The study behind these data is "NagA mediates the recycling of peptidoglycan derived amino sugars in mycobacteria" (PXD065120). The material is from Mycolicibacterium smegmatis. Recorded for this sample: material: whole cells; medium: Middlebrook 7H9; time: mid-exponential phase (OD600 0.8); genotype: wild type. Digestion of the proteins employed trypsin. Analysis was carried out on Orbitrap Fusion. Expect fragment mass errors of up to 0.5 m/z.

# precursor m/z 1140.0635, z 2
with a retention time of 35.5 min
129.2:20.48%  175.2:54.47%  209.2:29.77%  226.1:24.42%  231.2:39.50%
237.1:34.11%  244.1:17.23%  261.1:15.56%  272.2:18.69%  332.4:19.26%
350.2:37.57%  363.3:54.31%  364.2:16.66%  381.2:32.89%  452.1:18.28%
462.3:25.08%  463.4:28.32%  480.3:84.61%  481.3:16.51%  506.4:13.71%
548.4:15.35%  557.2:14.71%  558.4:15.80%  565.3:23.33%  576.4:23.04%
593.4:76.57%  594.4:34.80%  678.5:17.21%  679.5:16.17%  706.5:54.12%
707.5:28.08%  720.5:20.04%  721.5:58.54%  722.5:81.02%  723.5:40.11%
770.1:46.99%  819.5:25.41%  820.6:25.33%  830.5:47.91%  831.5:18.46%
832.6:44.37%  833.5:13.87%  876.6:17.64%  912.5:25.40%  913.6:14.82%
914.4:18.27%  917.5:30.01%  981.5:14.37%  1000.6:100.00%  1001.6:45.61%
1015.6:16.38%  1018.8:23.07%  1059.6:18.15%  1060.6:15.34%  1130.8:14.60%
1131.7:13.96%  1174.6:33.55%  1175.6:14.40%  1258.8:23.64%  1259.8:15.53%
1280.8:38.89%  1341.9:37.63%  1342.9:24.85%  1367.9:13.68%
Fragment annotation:
m/z 480.3: b4
m/z 593.4: b5
m/z 175.2: y1
m/z 363.3: b3-H2O
m/z 706.5: b6
m/z 830.5: y7
m/z 594.4: b5 13C
m/z 1174.6: y11
m/z 381.2: b3
m/z 463.4: b4-NH3
m/z 707.5: b6 13C
m/z 819.5: b7
m/z 462.3: b4-H2O
m/z 226.1: b2-H2O
m/z 565.3: a5
m/z 1018.8: y20²⁺
m/z 576.4: b5-NH3
m/z 831.5: y7 13C
m/z 876.6: b8
m/z 244.1: b2
m/z 678.5: a6
m/z 481.3: b4 13C
m/z 557.2: y5
m/z 1175.6: y11 13C
Candidate: DKHVIIIGGGDTGADC[Carbamidomethyl]LGTSHR, probability 99%
Modifications: carbamidomethylation on C16
Elemental formula: C94H155N31O33S
Matched intensity: 41%
Protein match: Glutamate synthase, small subunit (MSMEG_6458, A0R683)
Location: 287-308
Measured neutral mass: 2278.112 Da